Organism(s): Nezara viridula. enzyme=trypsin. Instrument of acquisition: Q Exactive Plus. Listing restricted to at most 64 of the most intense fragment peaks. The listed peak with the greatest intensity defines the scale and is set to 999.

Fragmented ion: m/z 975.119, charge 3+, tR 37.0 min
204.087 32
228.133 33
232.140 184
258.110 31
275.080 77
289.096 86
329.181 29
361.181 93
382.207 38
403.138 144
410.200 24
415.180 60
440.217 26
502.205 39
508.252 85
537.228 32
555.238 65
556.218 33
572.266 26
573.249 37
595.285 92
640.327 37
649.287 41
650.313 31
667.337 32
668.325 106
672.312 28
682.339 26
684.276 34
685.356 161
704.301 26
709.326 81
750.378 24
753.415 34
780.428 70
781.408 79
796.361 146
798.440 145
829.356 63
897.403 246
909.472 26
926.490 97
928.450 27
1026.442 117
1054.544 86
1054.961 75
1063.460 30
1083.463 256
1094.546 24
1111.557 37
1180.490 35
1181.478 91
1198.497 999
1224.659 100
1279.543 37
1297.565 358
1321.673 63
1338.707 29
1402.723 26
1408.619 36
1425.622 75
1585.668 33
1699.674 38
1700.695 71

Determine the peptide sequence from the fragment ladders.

With m/z 975.119 and charge 3+, the precursor has a neutral mass of 2922.335 Da.

Start at 19.018 (water plus a proton) and follow the y series from the C-terminus:
y2 232.140: +213.122 = perhaps G + R, or N + V (order unknown)
y3 361.181: +129.041 = E
y4 508.252: +147.071 = F
y5 595.285: +87.033 = S
y6 709.326: +114.041 = N
y7 796.361: +87.035 = S
y8 897.403: +101.042 = T
y9 1026.442: +129.039 = E
y10 1083.463: +57.021 = G
y11 1198.497: +115.034 = a mass that would fit D
y12 1297.565: +99.068 = V
y13 1425.622: +128.057 = Q
y14 1585.668: +160.046 = C(+57.02)
The whole peptide (MH+) lies 1337.67 above the last y ion, matching a stretch of undetermined residues

b ladder as read from the N-terminus, with a proton (1.007) as the base:
b 572.266: +571.259 = a stretch of undetermined residues
b 685.356: +113.090 = L/I
b 798.440: +113.084 = L/I
b 926.490: +128.050 = Q
b 1054.544: +128.054 = Q
b 1111.557: +57.013 = G
b 1224.659: +113.102 = L/I
b 1338.707: +114.048 = N

These singly charged ions give only part of the sequence: [gap 571.259]LLQQGLNC(cam)QV[gap 115.034]GETSNSFE[gap 213.122]. Leu and Ile weigh the same, so both are written L.

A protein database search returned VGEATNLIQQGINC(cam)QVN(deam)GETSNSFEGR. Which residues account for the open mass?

571.259: VGEATN, 571.260 by calculation
115.034: N(deam), 115.027 by calculation
213.122: GR, 213.123 by calculation
Its calculated mass is 2922.341 Da, and the precursor gives 2922.335.

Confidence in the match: firm, 99%
Assignments:
y2 +GR 232.14
y3 +E 361.18
y4 +F 508.25
y5 +S 595.29
y6 +N 709.33
y7 +S 796.36
y8 +T 897.40
y9 +E 1026.44
y10 +G 1083.46
y11 +N(deam) 1198.50
y12 +V 1297.57
y12(2+) 649.29
y13 +Q 1425.62
y14 +C(cam) 1585.67
y15 +N 1699.67
y19(2+) 1063.46
b6 572.27
b7 +L 685.36
b8 +I 798.44
b9 +Q 926.49
b10 +Q 1054.54
b11 +G 1111.56
b12 +I 1224.66
b13 +N 1338.71
y11-H2O 1180.49
y11-NH3 1181.48
y12-H2O 1279.54
y13-NH3 1408.62
y13-H2O(2+) 704.30
y19-NH3(2+) 1054.96
b5-H2O 440.22
b6-NH3 555.24
b7-H2O 667.34
b7-NH3 668.33
b8-H2O 780.43
b8-NH3 781.41
b9-NH3 909.47
b11-NH3 1094.55
b13-NH3 1321.67
int NL 228.13
int GEA 258.11
int NC(cam) 275.08
int C(cam)Q 289.10
int TNL 329.18
int NC(cam)Q 403.14
int NC(cam)QV 502.21